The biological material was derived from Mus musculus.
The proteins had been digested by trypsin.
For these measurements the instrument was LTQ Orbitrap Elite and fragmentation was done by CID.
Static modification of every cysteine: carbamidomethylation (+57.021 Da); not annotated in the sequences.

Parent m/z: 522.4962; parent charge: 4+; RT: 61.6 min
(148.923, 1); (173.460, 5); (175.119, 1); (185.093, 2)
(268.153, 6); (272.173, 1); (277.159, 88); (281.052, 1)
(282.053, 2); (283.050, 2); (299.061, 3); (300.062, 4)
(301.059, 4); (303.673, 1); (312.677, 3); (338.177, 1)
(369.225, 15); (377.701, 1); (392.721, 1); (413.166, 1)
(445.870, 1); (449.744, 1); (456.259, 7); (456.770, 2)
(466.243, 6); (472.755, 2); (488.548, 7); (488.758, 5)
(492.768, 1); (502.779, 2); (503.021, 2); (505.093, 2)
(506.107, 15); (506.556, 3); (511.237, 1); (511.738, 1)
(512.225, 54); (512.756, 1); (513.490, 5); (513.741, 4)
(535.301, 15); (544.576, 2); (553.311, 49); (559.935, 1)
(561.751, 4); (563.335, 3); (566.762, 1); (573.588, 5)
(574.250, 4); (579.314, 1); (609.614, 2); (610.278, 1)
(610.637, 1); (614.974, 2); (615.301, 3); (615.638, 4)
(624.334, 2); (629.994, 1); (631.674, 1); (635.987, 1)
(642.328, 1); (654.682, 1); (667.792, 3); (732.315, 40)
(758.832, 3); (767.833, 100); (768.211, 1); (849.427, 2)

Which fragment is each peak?
y1 at 175.119 | PS internal at 185.093 | y5-H2O 2+ at 268.153 | y2 at 272.173 | y5 2+ at 277.159 | y6-H2O 2+ at 303.673 | y6 2+ at 312.677 | y3 at 369.225 | PDEA internal at 413.166 | y4 at 456.259 | b13 3+ at 488.548 | b9 2+ at 511.237 | b9 2+ 13C at 511.738 | b14 3+ at 512.225 | y5-H2O at 535.301 | b15 3+ at 544.576 | y5 at 553.311 | b10 2+ at 561.751 | b16 3+ at 573.588 | b11 2+ at 610.278 | y17 3+ at 614.974 | b12 2+ at 667.792 | b13 2+ at 732.315 | b14-H2O 2+ at 758.832 | b14 2+ at 767.833

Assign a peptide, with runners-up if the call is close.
{"DEHGGHQFLTPDEAPSPPR": 0.99}